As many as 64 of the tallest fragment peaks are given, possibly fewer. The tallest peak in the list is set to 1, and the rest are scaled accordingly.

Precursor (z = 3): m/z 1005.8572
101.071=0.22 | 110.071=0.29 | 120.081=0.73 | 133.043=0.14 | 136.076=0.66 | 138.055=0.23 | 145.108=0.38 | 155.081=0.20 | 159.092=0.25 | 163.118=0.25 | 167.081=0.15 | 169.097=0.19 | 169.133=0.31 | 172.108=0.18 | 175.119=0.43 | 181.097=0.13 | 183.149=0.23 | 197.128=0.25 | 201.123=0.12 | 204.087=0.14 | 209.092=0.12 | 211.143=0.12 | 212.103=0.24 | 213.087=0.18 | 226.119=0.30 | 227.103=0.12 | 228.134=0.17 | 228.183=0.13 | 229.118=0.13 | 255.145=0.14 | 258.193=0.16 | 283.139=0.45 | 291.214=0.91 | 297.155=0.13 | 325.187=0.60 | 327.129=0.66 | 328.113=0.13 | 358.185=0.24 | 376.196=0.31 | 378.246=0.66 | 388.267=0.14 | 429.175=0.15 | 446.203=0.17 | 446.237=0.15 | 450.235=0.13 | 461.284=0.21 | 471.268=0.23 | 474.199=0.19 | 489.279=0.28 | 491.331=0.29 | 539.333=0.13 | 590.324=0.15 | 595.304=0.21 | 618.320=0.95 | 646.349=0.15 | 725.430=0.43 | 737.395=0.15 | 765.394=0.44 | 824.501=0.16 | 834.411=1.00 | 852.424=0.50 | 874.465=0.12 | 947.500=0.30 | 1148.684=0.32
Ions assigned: 291.214 is y1+ +K(itraq4); 378.246 is y2+ +S; 491.331 is y3+ +I; 725.430 is y5+ +SF; 824.501 is y6+ +V; 1148.684 is y9+ +PVQ; 376.196 is b3+ +(itraq4)-SGS; 489.279 is b4+ +L; 618.320 is b5+ +E; 765.394 is b6+ +F; 852.424 is b7+ +S; 358.185 is b3-H2O+; 471.268 is b4-H2O+; 834.411 is b7-H2O+; 947.500 is b8-H2O+; 461.284 is a4+; 590.324 is a5+; 737.395 is a6+; 155.081 is internal PG; 169.133 is internal PV-CO; 183.149 is internal IP-CO; 197.128 is internal PV; 201.123 is internal SL; 211.143 is internal IP; 212.103 is internal PN; 226.119 is internal QP; 228.134 is internal VQ; 283.139 is internal PGQ; 325.187 is internal PVQ; 327.129 is internal PND; 474.199 is internal PNDF; 101.071 is immonium Q; 120.081 is immonium F; 145.108 is whole tag
Call: (itraq4)-SGSLEFSIPGQPNDFFPVQVSFISK(itraq4) - 0.90
Mods: an iTRAQ 4-plex tag on the N-terminus and an iTRAQ 4-plex tag on K25 | Chemical formula: C135[13C]6H211N31[15N]2O40 | Calculated monoisotopic mass: 3014.5633 Da | Error: -4.5 ppm | Bonds covered: 11 of 24 | Protein: Coatomer subunit delta (Arcn1, Q5XJY5) | Organism: Mus musculus | Precursor neutral mass: 3014.550 Da

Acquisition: Sample from Mus musculus. The sample: material: sperm; itraq mix: Cmtm4 knockout and wild type. Enzyme used for proteolysis: trypsin. MS used: Q Exactive.